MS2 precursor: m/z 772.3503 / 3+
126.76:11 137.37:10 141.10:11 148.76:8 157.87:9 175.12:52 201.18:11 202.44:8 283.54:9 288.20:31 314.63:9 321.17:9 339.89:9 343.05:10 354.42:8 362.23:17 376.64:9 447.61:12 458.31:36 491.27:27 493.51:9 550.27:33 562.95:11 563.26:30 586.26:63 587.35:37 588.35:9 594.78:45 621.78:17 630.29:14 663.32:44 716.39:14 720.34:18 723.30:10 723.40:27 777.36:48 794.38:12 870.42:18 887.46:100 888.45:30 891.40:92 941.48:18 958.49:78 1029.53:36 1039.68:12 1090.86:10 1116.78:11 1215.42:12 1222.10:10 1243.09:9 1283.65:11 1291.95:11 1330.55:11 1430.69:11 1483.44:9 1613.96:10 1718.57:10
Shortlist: {"(itraq8)-GEGDGGNLS(ph)DAANGEEAVLR": "99%"}
PTMs: an iTRAQ 8-plex tag on the N-terminus and phosphorylation on S9
Chemical formula: C83[13C]7H148N28[15N]O40P
Intensity explained: 55%
Order not shown by the fragments: G3-D4, L8-D10, N13-G14, A17-V18
Annotation:
126.76 11 unassigned
137.37 10 unassigned
141.10 11 unassigned
148.76 8 unassigned
157.87 9 unassigned
175.12 52 y1
201.18 11 unassigned
202.44 8 unassigned
283.54 9 unassigned
288.20 31 y2
314.63 9 unassigned
321.17 9 unassigned
339.89 9 unassigned
343.05 10 unassigned
354.42 8 unassigned
362.23 17 b1
376.64 9 unassigned
447.61 12 unassigned
458.31 36 y4
491.27 27 b2
493.51 9 unassigned
550.27 33 unassigned
562.95 11 unassigned
563.26 30 unassigned
586.26 63 unassigned
587.35 37 y5
588.35 9 unassigned
594.78 45 unassigned
621.78 17 unassigned
630.29 14 unassigned
663.32 44 b4
716.39 14 y6
720.34 18 b5
723.30 10 unassigned
723.40 27 unassigned
777.36 48 b6
794.38 12 unassigned
870.42 18 y8-NH3
887.46 100 y8
888.45 30 y8 M+1
891.40 92 b7
941.48 18 y9-NH3
958.49 78 y9
1029.53 36 y10
1039.68 12 unassigned
1090.86 10 unassigned
1116.78 11 unassigned
1215.42 12 unassigned
1222.10 10 unassigned
1243.09 9 unassigned
1283.65 11 unassigned
1291.95 11 unassigned
1330.55 11 unassigned
1430.69 11 unassigned
1483.44 9 unassigned
1613.96 10 unassigned
1718.57 10 unassigned

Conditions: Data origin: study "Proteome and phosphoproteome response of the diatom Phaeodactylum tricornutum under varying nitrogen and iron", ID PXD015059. Organism(s): Phaeodactylum tricornutum. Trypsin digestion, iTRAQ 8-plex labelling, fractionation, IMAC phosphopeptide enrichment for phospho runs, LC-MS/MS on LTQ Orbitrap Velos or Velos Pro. Experimental condition: material: cells; fraction: fraction 2. Data were collected on LTQ Orbitrap Velos.